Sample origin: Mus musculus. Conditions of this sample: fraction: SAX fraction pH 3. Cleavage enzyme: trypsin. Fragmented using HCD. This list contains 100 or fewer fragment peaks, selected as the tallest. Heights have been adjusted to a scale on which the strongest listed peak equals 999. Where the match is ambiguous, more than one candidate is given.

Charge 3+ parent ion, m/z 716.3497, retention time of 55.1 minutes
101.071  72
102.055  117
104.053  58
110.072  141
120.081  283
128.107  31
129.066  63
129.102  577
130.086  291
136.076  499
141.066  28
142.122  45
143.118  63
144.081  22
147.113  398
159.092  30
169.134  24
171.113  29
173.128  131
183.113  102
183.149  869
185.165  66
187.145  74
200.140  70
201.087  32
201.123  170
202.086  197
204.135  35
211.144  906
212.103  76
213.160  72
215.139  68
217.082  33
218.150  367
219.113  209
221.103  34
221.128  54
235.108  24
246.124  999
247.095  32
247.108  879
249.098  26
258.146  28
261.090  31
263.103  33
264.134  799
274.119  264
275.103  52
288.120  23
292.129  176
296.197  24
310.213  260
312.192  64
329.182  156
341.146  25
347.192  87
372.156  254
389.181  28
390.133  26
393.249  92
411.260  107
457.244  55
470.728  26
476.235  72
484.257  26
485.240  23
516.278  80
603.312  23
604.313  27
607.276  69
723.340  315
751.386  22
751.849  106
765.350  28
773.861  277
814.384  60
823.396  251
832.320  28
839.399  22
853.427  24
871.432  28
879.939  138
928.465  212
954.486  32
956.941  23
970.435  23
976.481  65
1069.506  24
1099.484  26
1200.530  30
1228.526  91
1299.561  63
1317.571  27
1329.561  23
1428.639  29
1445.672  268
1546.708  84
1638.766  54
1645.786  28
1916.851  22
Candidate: QYPLVTPNEERNVMEEAK (firm)
PTMs: none | Monoisotopic mass: 2146.0365 Da | Bonds covered: 11 of 17 | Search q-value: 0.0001 | From protein: Coatomer subunit beta' (Copb2, O55029) | Residues: 823-840 | Protein's organism: Mus musculus | Precursor neutral mass: 2146.027 Da
Fragment ions: 101.071 = a1, 102.055 = immonium E, 104.053 = immonium M, 129.102 = y1-H2O, 130.086 = y1-NH3, 136.076 = immonium Y, 147.113 = y1, 183.149 = internal PL-CO, 185.165 = internal LV-CO, 200.140 = y2-H2O, 201.087 = internal EA, 201.123 = y2-NH3, 211.144 = internal PL, 212.103 = internal PN, 213.160 = internal LV, 218.150 = y2, 261.090 = internal ME, 264.134 = a2, 274.119 = b2-H2O, 275.103 = b2-NH3, 292.129 = b2, 310.213 = internal PLV, 329.182 = y3-H2O, 341.146 = internal PNE, 347.192 = y3, 372.156 = b3-NH3, 389.181 = b3, 390.133 = internal MEE, 411.260 = internal PLVT, 476.235 = y4, 484.257 = b4-H2O, 485.240 = b4-NH3, 607.276 = y5, 723.340 = y12++, 765.350 = y13-NH3++, 773.861 = y13++, 814.384 = y14-H2O++, 823.396 = y14++, 871.432 = y15-NH3++, 879.939 = y15++, 928.465 = y16++, 956.941 = b16-NH3++, 976.481 = y8, 1428.639 = y12-NH3, 1445.672 = y12, 1546.708 = y13, 1645.786 = y14